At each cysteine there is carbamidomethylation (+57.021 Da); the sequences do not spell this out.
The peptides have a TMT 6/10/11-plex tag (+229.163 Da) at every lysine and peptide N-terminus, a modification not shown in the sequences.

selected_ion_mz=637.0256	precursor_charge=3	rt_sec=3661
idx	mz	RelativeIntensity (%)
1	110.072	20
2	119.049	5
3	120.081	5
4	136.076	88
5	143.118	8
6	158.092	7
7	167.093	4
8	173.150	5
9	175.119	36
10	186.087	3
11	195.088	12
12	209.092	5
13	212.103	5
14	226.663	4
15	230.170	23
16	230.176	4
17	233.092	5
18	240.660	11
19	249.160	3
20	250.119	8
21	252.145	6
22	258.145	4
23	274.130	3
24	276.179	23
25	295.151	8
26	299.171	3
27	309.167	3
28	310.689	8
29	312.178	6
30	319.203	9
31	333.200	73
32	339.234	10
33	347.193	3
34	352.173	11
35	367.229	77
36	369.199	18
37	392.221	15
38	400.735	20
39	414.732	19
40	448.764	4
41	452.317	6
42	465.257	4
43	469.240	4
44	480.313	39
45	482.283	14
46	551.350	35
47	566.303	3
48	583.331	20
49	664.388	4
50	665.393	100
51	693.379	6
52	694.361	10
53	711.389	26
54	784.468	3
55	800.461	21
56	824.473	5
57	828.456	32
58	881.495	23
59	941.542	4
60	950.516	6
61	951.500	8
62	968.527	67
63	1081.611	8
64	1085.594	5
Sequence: HIANYISGIQTIGHR - very strong, 99%
PTMs: only the fixed ones; Chemical formula: C82[13C]4H138N25[15N]O23; Calculated monoisotopic mass: 1908.0533 Da; Matched intensity: 87%; Backbone bonds with an ion: 14 of 14; Taxon: Homo sapiens; Measured neutral mass: 1908.055 Da; Residues the ladder does not order: none
Assignments:
665.393 → b4
136.076 → imm(Y)
367.229 → b1
333.200 → b4(2+)
968.527 → y9
480.313 → b2
175.119 → y1
551.350 → b3
828.456 → b5
711.389 → y6
276.179 → b3(2+)
881.495 → y8
230.170 → intact tag
800.461 → a5
583.331 → y5
110.072 → imm(H)
414.732 → b5(2+)
369.199 → y3
482.283 → y4
195.088 → internal GH
352.173 → y3-NH3
240.660 → b2(2+)
339.234 → a1
694.361 → y6-NH3
295.151 → y2-NH3
951.500 → y9-NH3
1081.611 → y10
158.092 → y1-NH3
950.516 → y9-H2O
452.317 → a2
312.178 → y2
693.379 → y6-H2O
1085.594 → b8
824.473 → y7
167.093 → internal GH-CO
941.542 → b6
465.257 → y4-NH3
258.145 → internal ISG
566.303 → y5-NH3
299.171 → internal IAN
186.087 → internal AN
347.193 → y6-H2O(2+)

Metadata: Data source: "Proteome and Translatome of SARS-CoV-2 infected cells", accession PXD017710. Origin (species): Homo sapiens. Experimental condition: run type: fraction series; material: cells; fraction: 8. Proteins were cut into peptides with trypsin. The mass spectrometer used was Q Exactive HF, with HCD as the fragmentation method.